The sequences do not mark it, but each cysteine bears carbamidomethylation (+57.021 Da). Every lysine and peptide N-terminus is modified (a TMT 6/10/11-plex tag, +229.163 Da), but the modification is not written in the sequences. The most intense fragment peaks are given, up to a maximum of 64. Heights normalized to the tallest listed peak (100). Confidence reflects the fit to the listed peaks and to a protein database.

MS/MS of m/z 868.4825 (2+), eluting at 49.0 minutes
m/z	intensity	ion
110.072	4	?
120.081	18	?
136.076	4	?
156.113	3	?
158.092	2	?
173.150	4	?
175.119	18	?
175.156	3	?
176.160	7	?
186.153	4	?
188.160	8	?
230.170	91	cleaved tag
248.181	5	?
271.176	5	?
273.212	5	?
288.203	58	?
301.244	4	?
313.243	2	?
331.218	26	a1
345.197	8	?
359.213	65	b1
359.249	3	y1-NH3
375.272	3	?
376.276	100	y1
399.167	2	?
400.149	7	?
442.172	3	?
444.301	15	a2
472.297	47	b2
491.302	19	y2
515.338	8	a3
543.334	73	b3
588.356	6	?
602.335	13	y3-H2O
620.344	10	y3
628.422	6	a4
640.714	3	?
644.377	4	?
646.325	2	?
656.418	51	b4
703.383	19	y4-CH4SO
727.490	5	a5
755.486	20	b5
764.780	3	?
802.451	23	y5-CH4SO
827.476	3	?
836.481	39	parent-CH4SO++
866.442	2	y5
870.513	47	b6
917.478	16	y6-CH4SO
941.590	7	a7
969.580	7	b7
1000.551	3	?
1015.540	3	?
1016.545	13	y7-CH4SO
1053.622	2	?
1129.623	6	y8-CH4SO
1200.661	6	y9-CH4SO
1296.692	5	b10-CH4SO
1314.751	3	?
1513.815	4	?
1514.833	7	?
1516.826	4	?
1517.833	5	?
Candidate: ELALVDVM(ox)EDK, very high, 99%
Modified residues: oxidation on M8 | Theoretical neutral mass: 1734.9479 Da | Mass error: +1.4 ppm | Cleavages seen: 10 of 10 | Species: Mus musculus | Cleavage: one end was not made by the enzyme | Order not fixed by the main ion series: none

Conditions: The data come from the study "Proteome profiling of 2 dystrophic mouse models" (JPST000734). The sample was prepared from Mus musculus. Sample details: strain: C57BL/6 background; material: tibialis anterior muscle; health: mixed: healthy and Duchenne muscular dystrophy models; time: 80 weeks of age; multiplexed genotypes: wild type, mdx, mdx52 (3 mice each); fraction: IEF fraction 15. Digestion of the proteins employed trypsin. Instrument = Q Exactive; fragmentation = HCD.